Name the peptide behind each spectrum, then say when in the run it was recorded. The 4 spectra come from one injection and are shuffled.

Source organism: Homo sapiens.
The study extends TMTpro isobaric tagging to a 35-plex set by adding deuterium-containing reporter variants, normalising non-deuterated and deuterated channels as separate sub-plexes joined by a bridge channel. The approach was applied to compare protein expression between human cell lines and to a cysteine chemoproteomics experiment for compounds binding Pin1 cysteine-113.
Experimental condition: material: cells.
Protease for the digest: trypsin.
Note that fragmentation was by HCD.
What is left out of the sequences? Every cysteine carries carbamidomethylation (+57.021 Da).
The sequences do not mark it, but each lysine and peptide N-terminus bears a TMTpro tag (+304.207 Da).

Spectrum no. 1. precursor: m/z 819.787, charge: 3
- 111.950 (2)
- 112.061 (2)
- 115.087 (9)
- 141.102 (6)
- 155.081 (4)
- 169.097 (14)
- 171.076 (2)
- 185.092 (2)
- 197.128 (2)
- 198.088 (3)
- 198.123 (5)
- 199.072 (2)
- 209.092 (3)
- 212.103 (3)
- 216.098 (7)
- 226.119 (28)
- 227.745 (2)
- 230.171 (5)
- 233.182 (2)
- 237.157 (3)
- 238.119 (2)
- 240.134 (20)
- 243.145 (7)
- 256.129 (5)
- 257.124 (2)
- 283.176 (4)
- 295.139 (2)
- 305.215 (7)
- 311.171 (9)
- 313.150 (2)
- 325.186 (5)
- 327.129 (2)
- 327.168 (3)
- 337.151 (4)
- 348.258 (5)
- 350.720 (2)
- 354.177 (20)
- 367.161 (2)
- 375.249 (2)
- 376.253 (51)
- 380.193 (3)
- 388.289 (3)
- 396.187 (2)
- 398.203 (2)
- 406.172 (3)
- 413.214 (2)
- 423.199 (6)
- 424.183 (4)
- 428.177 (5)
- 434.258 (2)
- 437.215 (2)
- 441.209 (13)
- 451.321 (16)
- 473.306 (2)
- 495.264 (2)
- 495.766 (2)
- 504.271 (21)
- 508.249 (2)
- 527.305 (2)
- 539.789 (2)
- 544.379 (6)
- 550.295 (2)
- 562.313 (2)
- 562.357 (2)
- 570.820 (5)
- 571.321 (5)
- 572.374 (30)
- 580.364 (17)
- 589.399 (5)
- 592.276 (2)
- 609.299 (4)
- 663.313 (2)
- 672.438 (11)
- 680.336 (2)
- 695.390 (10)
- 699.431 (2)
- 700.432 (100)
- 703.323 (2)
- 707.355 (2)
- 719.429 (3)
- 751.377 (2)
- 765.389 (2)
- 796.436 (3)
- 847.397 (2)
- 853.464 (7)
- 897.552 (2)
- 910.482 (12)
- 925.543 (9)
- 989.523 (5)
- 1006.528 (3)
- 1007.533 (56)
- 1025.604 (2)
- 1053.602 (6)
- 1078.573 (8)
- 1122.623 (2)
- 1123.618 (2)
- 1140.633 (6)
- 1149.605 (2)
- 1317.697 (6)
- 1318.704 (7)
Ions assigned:
mz,ion
451.321,y1
580.364,y2
695.390,y3
796.436,y4
853.464,y5
910.482,y6
1007.533,y7
504.271,y7++
1078.573,y8
539.789,y8++
1149.605,y9
1317.697,y11
376.253,b1
473.306,b2
572.374,b3
700.432,b4
925.543,b6
1053.602,b7
1140.633,b8
562.357,y2-H2O
989.523,y7-H2O
495.264,y7-H2O++
1122.623,b8-H2O
348.258,a1
544.379,a3
672.438,a4
897.552,a6
1025.604,a7
141.102,internal PA-CO
155.081,internal PG
169.097,internal PA
185.092,internal SP
197.128,internal PV
198.088,internal QS-H2O
198.123,internal QP-CO
212.103,internal PGG
216.098,internal QS
226.119,internal QP
238.119,internal SPA-H2O
240.134,internal PAA
256.129,internal SPA
257.124,internal QQ
295.139,internal QSP-H2O
311.171,internal PAAA
313.150,internal QSP
325.186,internal PVQ
327.168,internal SPAA
354.177,internal QPQ
428.177,internal PGGTD
441.209,internal PQQS
550.295,internal PVQPQ
609.299,internal PQQSPA
305.215,whole tag
495.766,y7-H2O++ isotope
1123.618,b8-H2O isotope
1318.704,y11 isotope
Assignment: APVQPQQSPAAAPGGTDEK
Reliability: 0.90
Not ruled out: none in contention
Eluted at 27.5 min

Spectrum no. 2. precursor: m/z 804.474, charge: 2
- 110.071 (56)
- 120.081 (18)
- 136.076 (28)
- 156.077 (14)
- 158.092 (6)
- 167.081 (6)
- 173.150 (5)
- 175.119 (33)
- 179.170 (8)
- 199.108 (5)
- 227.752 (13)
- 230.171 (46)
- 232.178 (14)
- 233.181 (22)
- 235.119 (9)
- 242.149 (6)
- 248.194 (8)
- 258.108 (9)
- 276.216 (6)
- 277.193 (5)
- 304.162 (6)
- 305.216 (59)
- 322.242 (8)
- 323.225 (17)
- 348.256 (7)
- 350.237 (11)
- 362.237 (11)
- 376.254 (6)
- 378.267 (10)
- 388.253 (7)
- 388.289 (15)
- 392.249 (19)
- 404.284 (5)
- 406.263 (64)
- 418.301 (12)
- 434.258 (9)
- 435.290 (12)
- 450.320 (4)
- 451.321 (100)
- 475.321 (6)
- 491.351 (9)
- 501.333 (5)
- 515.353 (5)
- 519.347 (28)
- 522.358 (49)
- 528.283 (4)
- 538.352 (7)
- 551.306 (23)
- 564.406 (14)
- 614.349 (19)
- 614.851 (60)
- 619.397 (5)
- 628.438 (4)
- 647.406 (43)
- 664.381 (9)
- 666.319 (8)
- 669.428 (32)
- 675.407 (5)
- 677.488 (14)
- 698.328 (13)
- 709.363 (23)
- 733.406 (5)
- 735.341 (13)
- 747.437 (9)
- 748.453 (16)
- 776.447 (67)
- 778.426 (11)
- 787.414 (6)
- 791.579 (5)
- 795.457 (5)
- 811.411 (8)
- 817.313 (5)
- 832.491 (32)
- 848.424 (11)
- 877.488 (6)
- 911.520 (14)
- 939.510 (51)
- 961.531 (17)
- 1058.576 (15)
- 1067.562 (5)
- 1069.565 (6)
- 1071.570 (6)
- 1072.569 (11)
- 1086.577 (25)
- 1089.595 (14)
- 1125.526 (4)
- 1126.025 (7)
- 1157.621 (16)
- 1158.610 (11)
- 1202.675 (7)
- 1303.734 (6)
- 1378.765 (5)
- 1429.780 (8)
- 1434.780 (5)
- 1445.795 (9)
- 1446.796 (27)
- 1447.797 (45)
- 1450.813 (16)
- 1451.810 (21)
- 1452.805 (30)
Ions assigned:
mz,ion
451.321,y1
522.358,y2
669.428,y3
832.491,y4
961.531,y5
1089.595,y6
1202.675,y7
406.263,b1
519.347,b2
647.406,b3
776.447,b4
939.510,b5
1086.577,b6
1157.621,b7
1072.569,y6-NH3
501.333,b2-H2O
1069.565,b6-NH3
378.267,a1
491.351,a2
748.453,a4
911.520,a5
795.457,parent-H2O++
120.081,F immonium
136.076,Y immonium
305.216,whole tag
Assignment: TIQEYFAK
Reliability: 0.99
Not ruled out: none in contention
Eluted at 56.4 min

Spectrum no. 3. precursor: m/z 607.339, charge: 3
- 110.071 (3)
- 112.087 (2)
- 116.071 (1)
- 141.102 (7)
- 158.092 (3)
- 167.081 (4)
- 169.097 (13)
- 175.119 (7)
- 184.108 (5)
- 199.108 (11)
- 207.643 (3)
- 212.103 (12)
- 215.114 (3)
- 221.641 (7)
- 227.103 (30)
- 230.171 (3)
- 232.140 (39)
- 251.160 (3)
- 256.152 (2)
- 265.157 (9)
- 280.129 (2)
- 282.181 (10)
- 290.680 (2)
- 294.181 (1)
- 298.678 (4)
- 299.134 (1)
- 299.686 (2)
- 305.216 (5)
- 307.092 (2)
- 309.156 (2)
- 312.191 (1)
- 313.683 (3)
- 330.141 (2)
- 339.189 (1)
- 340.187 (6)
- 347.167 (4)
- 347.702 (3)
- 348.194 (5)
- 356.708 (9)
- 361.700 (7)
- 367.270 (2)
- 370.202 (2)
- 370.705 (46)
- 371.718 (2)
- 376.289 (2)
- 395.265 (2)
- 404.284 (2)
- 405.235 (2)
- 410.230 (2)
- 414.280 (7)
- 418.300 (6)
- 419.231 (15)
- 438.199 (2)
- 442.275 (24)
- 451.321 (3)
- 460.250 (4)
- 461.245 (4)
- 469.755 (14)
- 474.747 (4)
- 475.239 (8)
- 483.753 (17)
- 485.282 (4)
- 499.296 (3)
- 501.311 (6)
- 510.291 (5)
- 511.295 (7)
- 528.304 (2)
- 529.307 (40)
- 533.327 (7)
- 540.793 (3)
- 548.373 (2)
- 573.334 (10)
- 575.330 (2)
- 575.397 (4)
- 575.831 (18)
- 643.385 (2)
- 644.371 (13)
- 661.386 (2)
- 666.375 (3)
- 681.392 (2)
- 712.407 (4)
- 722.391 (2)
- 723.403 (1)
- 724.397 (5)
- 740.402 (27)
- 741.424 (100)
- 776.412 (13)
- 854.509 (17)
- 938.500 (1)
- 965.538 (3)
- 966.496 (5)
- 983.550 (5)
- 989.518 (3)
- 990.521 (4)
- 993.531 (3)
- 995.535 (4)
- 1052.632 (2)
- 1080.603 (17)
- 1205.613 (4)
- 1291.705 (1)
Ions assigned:
mz,ion
175.119,y1
232.140,y2
347.167,y3
460.250,y4
573.334,y5
644.371,y6
741.424,y7
854.509,y8
983.550,y9
1080.603,y10
1291.705,y12
442.275,b1
221.641,b1++
529.307,b2
265.157,b2++
313.683,b3++
740.402,b4
370.705,b4++
419.231,b5++
966.496,b6
483.753,b6++
158.092,y1-NH3
215.114,y2-NH3
330.141,y3-NH3
724.397,y7-NH3
965.538,y9-H2O
511.295,b2-H2O
256.152,b2-H2O++
722.391,b4-H2O
361.700,b4-H2O++
410.230,b5-H2O++
474.747,b6-H2O++
475.239,b6-NH3++
414.280,a1
501.311,a2
712.407,a4
938.500,a6
141.102,internal PA-CO
169.097,internal PA
184.108,internal PN-CO
199.108,internal PE-CO
212.103,internal PN
227.103,internal PE
282.181,internal IPA
299.134,internal SPN
309.156,internal PNP
340.187,internal PEI
395.265,internal IPAL
438.199,internal PNPE
510.291,internal PALLD
110.071,H immonium
112.087,R-NH3 immonium
305.216,whole tag
Assignment: HSPNPEIPALLDGR
Reliability: 0.99
Not ruled out: none in contention
Eluted at 47.7 min

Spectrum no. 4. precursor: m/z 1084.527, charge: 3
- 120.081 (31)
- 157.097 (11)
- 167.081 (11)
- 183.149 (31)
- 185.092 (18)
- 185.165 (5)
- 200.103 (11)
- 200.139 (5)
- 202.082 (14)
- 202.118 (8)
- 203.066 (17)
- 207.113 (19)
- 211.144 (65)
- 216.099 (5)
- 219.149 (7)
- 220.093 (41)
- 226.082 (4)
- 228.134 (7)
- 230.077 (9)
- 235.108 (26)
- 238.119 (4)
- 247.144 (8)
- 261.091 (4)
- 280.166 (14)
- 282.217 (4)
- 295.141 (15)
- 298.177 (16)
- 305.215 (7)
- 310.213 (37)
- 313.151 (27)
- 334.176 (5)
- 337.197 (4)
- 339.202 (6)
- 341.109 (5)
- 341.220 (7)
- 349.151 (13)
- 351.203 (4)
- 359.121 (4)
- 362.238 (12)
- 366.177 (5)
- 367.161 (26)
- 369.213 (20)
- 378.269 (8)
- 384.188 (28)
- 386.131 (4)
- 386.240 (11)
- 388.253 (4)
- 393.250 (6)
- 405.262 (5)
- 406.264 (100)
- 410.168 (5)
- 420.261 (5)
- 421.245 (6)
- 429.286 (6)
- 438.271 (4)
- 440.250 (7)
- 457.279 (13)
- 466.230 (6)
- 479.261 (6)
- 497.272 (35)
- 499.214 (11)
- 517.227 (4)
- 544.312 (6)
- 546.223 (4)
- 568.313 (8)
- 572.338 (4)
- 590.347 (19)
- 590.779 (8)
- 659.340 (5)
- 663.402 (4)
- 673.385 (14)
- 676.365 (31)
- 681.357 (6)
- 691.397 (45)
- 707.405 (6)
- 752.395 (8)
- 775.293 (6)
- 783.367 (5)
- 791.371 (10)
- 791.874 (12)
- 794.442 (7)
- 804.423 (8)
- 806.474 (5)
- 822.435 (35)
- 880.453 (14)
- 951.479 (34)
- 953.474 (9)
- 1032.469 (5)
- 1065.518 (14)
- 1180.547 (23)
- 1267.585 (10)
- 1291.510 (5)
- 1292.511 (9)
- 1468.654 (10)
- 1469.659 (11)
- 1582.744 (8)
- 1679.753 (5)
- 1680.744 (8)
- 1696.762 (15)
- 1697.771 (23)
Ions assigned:
mz,ion
220.093,y2
367.161,y3
466.230,y4
676.365,y6
804.423,y7
406.264,b1
590.347,b3
691.397,b4
822.435,b5
951.479,b6
1065.518,b7
1180.547,b8
1267.585,b9
1468.654,b11
1696.762,b13
202.082,y2-H2O
203.066,y2-NH3
349.151,y3-H2O
659.340,y6-NH3
572.338,b3-H2O
673.385,b4-H2O
1679.753,b13-NH3
378.269,a1
663.402,a4
794.442,a5
280.166,internal PSL-H2O
295.141,internal PSQ-H2O
298.177,internal PSL
310.213,internal PLV
313.151,internal PSQ
334.176,internal VFS
339.202,internal QPL
341.109,internal END-H2O
359.121,internal END
369.213,internal APSL
384.188,internal PSQA
438.271,internal QPLV
457.279,internal PLVF
497.272,internal PSLAQ
544.312,internal PLVFS
546.223,internal PSTME
120.081,F immonium
305.215,whole tag
1469.659,b11 isotope
1680.744,b13-NH3 isotope
1697.771,b13 isotope
Assignment: TPSTMENDSSNLDPSQAPSLAQPLVFSN
Reliability: 0.99
Not ruled out: none in contention
Eluted at 83.5 min